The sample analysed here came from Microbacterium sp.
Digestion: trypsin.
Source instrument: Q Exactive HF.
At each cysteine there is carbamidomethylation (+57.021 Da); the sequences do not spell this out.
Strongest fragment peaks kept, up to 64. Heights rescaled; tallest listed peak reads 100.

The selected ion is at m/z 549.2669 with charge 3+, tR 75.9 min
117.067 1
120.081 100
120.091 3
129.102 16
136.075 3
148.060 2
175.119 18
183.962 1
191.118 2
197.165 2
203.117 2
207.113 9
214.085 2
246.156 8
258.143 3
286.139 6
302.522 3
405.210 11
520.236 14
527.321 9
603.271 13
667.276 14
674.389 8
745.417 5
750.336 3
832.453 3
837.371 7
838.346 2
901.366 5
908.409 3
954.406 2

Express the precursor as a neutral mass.
With 1.00728 as the proton mass, (m/z − 1.00728) × 3 = 1644.779 Da.

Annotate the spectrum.
175.119 = y1; 405.210 = y3; 520.236 = y4; 667.276 = y5; 901.366 = y7; 527.321 = b5; 674.389 = b6; 745.417 = b7; 832.453 = b8; 603.271 = y5-CH4SO; 837.371 = y7-CH4SO; 908.409 = y8-CH4SO; 954.406 = y8-H2O; 750.336 = y13-H2O²⁺; 286.139 = IGD internal; 120.081 = imm(F)

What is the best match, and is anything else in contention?
KIGDLFASFM[+15.9949]DTER
Probability: 99%

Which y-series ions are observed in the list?
y1, y3, y4, y5 and y7.

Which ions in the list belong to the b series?
b5, b6, b7 and b8.